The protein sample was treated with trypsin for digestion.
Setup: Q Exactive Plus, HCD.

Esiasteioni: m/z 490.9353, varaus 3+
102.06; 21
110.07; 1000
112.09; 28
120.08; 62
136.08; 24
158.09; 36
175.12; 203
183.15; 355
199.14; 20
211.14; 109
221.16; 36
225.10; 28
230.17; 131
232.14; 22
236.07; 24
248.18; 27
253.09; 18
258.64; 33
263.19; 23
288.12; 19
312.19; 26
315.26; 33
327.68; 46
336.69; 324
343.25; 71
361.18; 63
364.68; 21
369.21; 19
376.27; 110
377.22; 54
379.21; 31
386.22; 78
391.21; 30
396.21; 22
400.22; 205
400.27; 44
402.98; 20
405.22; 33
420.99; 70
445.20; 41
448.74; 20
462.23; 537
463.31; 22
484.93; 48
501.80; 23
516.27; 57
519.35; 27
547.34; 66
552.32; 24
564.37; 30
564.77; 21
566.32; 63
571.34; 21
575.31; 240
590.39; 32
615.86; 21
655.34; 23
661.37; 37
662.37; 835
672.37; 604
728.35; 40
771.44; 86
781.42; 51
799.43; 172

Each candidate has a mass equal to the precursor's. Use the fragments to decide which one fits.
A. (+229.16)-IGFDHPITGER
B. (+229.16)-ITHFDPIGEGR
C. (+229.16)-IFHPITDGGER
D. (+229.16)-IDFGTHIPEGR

Answer A: (+229.16)-IGFDHPITGER. Matched fragment ions of the b and y series: 15 for A, 5 for B, 4 for C and 7 for D.

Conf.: firm
Fragment annotation:
H immonium 110.07
b4 662.37
y6 672.37
y4 462.23
int. PI-28 183.15
y6^2 336.69
y5 575.31
b5^2 400.22
y1 175.12
b5 799.43
whole tag 230.17
int. PI 211.14
a5 771.44
b1 343.25
b3 547.34
y3 361.18
F immonium 120.08
b5-18 781.42
p-18^3 484.93
y6-18^2 327.68
b2 400.27
y4-17 445.20
y1-17 158.09
y7^2 405.22
a1 315.26
b5-18^2 391.21
int. DH-28 225.10
R-17 immonium 112.09
a3 519.35
int. PIT 312.19
y6-17 655.34
y7-18^2 396.21
E immonium 102.06
y10^2 564.77
b6^2 448.74
int. TGE 288.12
int. PITG 369.21
int. DH 253.09